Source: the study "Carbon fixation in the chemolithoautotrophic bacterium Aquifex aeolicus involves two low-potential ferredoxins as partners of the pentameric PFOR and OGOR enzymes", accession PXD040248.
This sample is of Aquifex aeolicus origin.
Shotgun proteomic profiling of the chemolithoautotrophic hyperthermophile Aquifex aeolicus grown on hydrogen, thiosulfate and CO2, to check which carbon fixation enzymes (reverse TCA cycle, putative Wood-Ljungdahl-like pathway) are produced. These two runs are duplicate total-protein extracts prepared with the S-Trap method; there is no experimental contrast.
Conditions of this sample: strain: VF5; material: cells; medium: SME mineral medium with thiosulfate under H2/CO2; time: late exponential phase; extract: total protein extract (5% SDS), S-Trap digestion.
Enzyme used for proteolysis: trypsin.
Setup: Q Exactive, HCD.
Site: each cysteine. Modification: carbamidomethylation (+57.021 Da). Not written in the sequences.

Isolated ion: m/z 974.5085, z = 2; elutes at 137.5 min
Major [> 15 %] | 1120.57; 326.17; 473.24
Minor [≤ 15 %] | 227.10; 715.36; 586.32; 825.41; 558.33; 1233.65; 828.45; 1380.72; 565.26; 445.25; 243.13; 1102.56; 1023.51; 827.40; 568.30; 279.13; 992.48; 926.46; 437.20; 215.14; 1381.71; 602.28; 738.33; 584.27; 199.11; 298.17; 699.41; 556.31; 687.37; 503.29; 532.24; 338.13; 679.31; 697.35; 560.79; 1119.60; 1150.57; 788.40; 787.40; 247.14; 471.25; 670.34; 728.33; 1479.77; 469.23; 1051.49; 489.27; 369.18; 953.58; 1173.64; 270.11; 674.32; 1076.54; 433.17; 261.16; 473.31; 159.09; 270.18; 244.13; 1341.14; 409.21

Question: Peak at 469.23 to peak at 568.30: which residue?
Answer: Spacing 99.07 -> valine (V), residue mass 99.07.

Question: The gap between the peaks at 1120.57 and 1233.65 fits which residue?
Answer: The two peaks differ by 113.08; this matches leucine or isoleucine (L/I), residue mass 113.08.

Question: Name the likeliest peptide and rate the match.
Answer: IEPEVFIPPTPGDYVFK
Reliability: very strong, 99%
Other contenders: none in contention

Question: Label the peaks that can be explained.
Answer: 199.11 (internal PT); 215.14 (a(2)); 227.10 (internal EP); 243.13 (b(2)); 247.14 (internal VF); 261.16 (internal FI); 270.11 (internal PGD); 326.17 (internal PEV); 433.17 (internal PGDY); 469.23 (b(4)); 473.24 (internal PEVF); 532.24 (internal PGDYV); 556.31 (y(4)); 560.79 (y(10)^2); 565.26 (internal PPTPGD); 568.30 (b(5)); 586.32 (internal PEVFI); 679.31 (internal PGDYVF); 687.37 (a(6)); 697.35 (b(6)-H2O); 715.36 (b(6)); 825.41 (y(7)); 828.45 (b(7)); 926.46 (y(8)); 1023.51 (y(9)); 1102.56 (y(10)-H2O); 1120.57 (y(10)); 1233.65 (y(11)); 1380.72 (y(12)); 1479.77 (y(13))

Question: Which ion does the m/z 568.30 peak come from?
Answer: The signal at m/z 568.30 corresponds to b(5), namely the first 5 residues (IEPEV), charge 1+.